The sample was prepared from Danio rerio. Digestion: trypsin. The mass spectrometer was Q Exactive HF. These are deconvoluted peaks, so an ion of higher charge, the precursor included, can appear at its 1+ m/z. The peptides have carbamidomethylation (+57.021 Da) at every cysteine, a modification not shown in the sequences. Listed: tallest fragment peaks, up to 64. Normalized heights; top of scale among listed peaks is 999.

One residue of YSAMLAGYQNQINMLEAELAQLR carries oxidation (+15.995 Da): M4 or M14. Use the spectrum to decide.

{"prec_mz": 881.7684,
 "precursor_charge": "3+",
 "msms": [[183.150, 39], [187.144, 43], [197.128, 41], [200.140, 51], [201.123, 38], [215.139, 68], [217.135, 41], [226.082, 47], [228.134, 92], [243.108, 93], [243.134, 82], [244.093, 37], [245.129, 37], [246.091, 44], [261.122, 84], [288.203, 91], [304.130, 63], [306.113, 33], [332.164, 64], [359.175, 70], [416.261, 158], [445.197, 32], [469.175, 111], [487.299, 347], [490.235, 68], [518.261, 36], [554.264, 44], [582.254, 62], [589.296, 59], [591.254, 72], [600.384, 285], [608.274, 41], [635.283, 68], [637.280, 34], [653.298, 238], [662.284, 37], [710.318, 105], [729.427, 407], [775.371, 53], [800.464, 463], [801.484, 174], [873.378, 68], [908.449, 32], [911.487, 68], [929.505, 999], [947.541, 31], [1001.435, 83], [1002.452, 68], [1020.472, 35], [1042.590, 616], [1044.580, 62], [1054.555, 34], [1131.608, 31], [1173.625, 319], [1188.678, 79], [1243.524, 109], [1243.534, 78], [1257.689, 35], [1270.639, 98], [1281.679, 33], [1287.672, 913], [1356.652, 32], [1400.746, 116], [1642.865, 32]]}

There is a fit between b6 at 653.298, y10 at 1173.625 and y11 at 1287.672 and M4, and none between b6 at 653.298, y10 at 1173.625 and y11 at 1287.672 and M14. Site: M4. Peptide: YSAM(ox)LAGYQNQINMLEAELAQLR.

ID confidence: 99%
Interpreted peaks: 200.14 internal IN-CO; 215.14 internal LE-CO; 228.13 internal IN; 243.11 internal QN; 243.13 internal LE; 246.09 internal NM; 288.20 y2; 304.13 b3-H2O; 306.11 internal SAM(ox); 332.16 internal AM(ox)L; 359.18 internal INM; 416.26 y3; 469.18 b4; 487.30 y4; 518.26 b5-CH4SO; 554.26 a5; 582.25 b5; 589.30 b6-CH4SO; 600.38 y5; 635.28 b6-H2O; 653.30 b6; 710.32 b7; 729.43 y6; 800.46 y7; 873.38 b8; 911.49 y8-H2O; 929.51 y8; 1001.44 b9; 1042.59 y9; 1173.63 y10; 1243.53 b11; 1270.64 y11-NH3; 1287.67 y11; 1400.75 y12; 1642.87 y14